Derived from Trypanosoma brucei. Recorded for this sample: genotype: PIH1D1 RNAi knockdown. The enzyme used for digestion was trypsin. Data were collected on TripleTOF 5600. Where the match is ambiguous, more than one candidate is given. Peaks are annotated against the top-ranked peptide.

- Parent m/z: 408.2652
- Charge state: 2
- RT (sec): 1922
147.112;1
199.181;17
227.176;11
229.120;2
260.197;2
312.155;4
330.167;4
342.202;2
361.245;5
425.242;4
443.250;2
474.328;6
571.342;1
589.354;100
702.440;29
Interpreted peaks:
y1: 147.112
y2: 260.197
y3: 361.245
y4: 474.328
y5: 589.354
y6: 702.440
b2: 227.176
b3: 342.202
y5-H2O: 571.342
a2: 199.181
int ID: 229.120
int DIT-H2O: 312.155
int DIT: 330.167
int IDIT: 443.250
Proposed peptides:
1. LIDITLK - high
Modifications: none
Precursor mass error: -0.7 ppm
Intensity explained: 98%
Backbone bonds with an ion: 6 of 6
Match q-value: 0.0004
Observed mass: 814.516 Da
Residues the ladder does not order: none